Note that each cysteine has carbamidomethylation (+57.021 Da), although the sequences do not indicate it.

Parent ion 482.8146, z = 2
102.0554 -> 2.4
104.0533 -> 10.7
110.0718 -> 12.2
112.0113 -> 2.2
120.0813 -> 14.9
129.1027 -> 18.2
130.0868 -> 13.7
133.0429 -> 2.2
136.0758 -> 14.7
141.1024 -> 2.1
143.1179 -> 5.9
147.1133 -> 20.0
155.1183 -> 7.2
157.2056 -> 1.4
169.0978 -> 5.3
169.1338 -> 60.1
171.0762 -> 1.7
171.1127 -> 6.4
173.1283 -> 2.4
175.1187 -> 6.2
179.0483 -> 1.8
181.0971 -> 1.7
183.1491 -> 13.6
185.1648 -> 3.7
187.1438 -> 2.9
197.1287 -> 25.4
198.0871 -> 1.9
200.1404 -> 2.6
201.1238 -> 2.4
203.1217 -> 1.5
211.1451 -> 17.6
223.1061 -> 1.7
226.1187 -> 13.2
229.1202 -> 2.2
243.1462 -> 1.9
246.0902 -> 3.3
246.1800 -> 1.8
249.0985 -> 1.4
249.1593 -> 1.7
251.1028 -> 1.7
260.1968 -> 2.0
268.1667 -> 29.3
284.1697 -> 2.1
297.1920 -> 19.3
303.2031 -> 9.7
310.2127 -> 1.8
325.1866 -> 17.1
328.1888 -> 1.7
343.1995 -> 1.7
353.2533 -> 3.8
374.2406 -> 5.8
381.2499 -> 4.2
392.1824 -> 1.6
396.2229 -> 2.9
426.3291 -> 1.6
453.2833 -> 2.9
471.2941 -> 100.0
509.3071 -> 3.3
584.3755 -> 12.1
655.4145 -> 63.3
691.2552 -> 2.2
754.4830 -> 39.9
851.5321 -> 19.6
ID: LPVAIPAGVK (confidence 99%)
Mods: none; Formula: C46H81N11O11; Precursor error: +3.0 ppm; Neutral mass: 963.615 Da
Fragment annotation:
y5: 471.29
y7: 655.41
PV-CO internal: 169.13
y8: 754.48
PVA internal: 268.17
PV internal: 197.13
y1: 147.11
y9: 851.53
y1-H2O: 129.10
b2: 211.15
PAGV internal: 325.19
y1-NH3: 130.09
a2: 183.15
PAG internal: 226.12
y6: 584.38
y3: 303.20
VA internal: 171.11
VA-CO internal: 143.12
y4: 374.24
PA internal: 169.10
b4: 381.25
a4: 353.25
PA-CO internal: 141.10
b3: 310.21
y2: 246.18

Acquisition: Recorded for this sample: organism: Treponema pedis; material: cell pellet. Proteolytic enzyme: trypsin. The instrument in this experiment was Q Exactive.